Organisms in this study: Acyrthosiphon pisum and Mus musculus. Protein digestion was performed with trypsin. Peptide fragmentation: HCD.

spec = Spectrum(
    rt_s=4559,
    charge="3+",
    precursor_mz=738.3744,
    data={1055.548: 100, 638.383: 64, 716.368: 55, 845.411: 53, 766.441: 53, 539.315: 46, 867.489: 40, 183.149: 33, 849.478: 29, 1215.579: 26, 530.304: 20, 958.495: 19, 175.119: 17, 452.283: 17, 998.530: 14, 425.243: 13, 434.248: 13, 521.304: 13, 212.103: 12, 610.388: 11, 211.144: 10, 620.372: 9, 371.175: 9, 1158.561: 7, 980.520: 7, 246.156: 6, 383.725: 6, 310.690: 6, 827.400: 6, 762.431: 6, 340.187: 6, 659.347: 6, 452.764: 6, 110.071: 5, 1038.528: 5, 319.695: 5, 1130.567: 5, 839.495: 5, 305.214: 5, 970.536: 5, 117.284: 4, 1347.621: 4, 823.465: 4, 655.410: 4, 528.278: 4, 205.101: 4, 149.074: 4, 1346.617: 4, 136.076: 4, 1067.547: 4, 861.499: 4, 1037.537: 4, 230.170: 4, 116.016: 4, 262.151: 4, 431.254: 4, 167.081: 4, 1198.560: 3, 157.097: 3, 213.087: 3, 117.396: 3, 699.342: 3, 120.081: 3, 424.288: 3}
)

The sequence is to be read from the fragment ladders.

The precursor sits at m/z 738.3744 with charge 3+, so the neutral mass is 2212.101 Da.

y series, reading in from the C-terminus, initial value water plus a proton (19.018):
y1 175.119: +156.101 = R
y2 246.156: +71.037 = A
y ion 530.304: +284.148 = perhaps Q + R (order unknown)
y ion 659.347: +129.043 = E
y ion 716.368: +57.021 = G
y ion 845.411: +129.043 = E
y ion 958.495: +113.084 = L/I
y ion 1055.548: +97.053 = P
y ion 1215.579: +160.031 = C(+57.02)
y ion 1346.617: +131.038 = M
Last y ion to whole peptide (MH+): 866.49 = residues not identified by this step

b ladder, starting at 1.007 for a proton, read from the N-terminus:
b1 452.283: +451.276 = F with the terminal +304.21
b2 539.315: +87.032 = S
b3 638.383: +99.068 = V
b4 766.441: +128.058 = Q
b5 867.489: +101.048 = T
b6 998.530: +131.041 = M
b7 1158.561: +160.031 = C(+57.02)

These singly charged ions give only part of the sequence: [TMTpro]-FSVQTMC[Carbamidomethyl]PLEGE<gap 284.148>AR. L = Leu or Ile.

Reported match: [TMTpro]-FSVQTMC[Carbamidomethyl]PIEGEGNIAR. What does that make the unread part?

Gap 284.148 -> GNI (284.148)
Its calculated mass is 2212.094 Da, and the precursor gives 2212.101.

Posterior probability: 0.99
Ions assigned: 120.081 is F immonium | 175.119 is y_1 | 183.149 is int. PI-CO | 211.144 is int. PI | 246.156 is y_2 | 305.214 is whole tag | 340.187 is int. PIE | 371.175 is int. C[Carbamidomethyl]PI | 424.288 is a_1 | 452.283 is b_1 | 521.304 is b_2-H2O | 528.278 is y_10^2 | 530.304 is y_5 | 539.315 is b_2 | 610.388 is a_3 | 620.372 is b_3-H2O | 638.383 is b_3 | 659.347 is y_6 | 699.342 is y_7-NH3 | 716.368 is y_7 | 766.441 is b_4 | 827.400 is y_8-H2O | 839.495 is a_5 | 845.411 is y_8 | 849.478 is b_5-H2O | 867.489 is b_5 | 958.495 is y_9 | 970.536 is a_6 | 980.520 is b_6-H2O | 998.530 is b_6 | 1037.537 is y_10-H2O | 1038.528 is y_10-NH3 | 1055.548 is y_10 | 1130.567 is a_7 | 1158.561 is b_7 | 1198.560 is y_11-NH3 | 1215.579 is y_11 | 1346.617 is y_12 | 1347.621 is y_12 iso1